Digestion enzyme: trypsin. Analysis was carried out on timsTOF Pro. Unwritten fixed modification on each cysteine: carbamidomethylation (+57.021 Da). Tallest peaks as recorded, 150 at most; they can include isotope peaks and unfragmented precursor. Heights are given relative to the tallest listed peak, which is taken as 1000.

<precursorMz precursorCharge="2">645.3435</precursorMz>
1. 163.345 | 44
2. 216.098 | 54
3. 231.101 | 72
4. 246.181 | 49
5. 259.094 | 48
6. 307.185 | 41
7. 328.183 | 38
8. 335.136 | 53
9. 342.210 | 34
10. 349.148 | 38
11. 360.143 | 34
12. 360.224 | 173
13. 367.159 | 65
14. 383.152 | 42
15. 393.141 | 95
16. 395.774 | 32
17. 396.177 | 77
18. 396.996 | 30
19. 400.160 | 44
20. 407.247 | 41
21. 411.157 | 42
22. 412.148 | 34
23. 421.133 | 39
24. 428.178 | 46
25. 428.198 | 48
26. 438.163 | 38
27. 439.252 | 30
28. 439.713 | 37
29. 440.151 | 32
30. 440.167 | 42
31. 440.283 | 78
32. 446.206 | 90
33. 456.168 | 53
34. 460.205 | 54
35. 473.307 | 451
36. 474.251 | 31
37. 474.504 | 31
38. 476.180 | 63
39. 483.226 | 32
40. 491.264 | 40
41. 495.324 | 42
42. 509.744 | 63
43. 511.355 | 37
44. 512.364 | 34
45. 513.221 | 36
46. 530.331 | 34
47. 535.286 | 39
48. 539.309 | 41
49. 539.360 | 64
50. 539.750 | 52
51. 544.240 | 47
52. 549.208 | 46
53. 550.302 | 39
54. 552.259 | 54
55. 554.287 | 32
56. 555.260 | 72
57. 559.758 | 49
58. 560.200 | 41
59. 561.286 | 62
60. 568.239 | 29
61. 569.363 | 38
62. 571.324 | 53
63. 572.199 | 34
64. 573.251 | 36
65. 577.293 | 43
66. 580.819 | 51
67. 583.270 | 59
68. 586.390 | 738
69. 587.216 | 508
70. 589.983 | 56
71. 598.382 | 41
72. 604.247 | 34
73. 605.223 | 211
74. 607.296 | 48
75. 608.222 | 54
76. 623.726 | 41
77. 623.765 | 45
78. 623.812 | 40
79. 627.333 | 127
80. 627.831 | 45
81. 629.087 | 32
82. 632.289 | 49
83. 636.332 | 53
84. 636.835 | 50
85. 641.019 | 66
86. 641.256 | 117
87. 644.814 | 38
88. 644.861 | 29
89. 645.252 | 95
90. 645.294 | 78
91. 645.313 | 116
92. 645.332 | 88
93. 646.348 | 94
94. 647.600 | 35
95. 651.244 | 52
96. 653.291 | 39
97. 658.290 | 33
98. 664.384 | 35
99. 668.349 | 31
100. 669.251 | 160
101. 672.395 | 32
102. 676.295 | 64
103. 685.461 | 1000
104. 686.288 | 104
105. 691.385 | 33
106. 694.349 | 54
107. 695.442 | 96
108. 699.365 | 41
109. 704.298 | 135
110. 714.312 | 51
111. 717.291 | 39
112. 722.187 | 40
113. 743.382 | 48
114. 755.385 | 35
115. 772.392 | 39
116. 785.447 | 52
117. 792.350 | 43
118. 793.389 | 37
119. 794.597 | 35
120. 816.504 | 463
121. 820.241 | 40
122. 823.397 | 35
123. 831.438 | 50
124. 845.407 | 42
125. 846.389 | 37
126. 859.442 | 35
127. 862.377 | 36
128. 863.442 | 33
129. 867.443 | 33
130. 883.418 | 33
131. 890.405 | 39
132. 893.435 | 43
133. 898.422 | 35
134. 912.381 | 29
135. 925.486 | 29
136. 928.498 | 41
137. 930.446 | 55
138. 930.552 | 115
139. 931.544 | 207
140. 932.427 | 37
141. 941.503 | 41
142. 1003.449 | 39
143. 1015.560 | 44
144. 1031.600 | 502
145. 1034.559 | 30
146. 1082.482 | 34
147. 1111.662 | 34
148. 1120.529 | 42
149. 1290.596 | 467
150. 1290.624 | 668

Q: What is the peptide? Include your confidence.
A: EETNMVIINVK
Match confidence: high
Next best: none close

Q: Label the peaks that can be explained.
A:
685.461 → y6
586.390 → y5
587.216 → b5-H2O
1031.600 → y9
816.504 → y7
473.307 → y4
605.223 → b5
360.224 → y3
704.298 → b6
930.552 → y8
686.288 → b6-H2O
446.206 → TNMV internal
231.101 → a2
676.295 → a6
476.180 → ETNM internal
930.446 → b8
216.098 → TN internal
456.168 → b4-H2O
636.332 → precursor-H2O²⁺
580.819 → y10²⁺
636.835 → precursor-H2O²⁺ M+1
246.181 → y2
259.094 → b2
569.363 → y5-NH3
360.143 → b3

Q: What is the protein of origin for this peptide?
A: Alpha-2-macroglobulin-like (LOC110507160, A0A8C7TF64, Oncorhynchus mykiss), residues 1375 to 1385 (not unique: other genes encoding it, 10).